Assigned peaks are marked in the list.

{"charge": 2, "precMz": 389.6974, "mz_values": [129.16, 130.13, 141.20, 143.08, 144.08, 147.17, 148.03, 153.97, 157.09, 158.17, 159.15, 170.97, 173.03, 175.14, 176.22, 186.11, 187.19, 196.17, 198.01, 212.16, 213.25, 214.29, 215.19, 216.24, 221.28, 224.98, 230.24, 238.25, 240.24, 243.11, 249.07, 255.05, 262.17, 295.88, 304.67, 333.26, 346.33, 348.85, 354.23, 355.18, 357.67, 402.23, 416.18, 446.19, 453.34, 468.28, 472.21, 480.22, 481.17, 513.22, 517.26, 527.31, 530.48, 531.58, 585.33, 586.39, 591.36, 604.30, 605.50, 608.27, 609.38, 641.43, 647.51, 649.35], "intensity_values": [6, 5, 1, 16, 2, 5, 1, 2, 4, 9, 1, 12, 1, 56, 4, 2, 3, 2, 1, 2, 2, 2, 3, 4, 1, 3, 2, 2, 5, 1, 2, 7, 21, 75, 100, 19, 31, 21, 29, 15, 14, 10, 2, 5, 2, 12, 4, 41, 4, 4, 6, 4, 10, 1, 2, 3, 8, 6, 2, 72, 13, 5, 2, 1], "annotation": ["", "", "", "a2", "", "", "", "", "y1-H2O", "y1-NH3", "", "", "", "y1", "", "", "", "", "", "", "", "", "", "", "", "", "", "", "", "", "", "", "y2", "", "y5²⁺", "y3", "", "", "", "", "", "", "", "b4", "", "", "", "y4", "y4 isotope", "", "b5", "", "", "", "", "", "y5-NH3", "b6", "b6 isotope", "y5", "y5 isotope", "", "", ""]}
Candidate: GIQM(ox)ASR - almost certain
Chemical formula: C30H55N11O11S
Mass error: -0.1 ppm
Explained intensity: 53%
Neutral mass: 777.380 Da
Order taken from the database: G1-I2

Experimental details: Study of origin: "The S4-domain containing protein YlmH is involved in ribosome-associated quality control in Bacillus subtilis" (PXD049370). organism=Bacillus subtilis subsp. subtilis str. 168. Sample details: strain: 168; material: cells; medium: LB; extract: anti-FLAG affinity pull-down, in-gel tryptic digest. Cleavage enzyme: trypsin. The data come from Q Exactive Plus. Fragment tolerance: 0.5 m/z.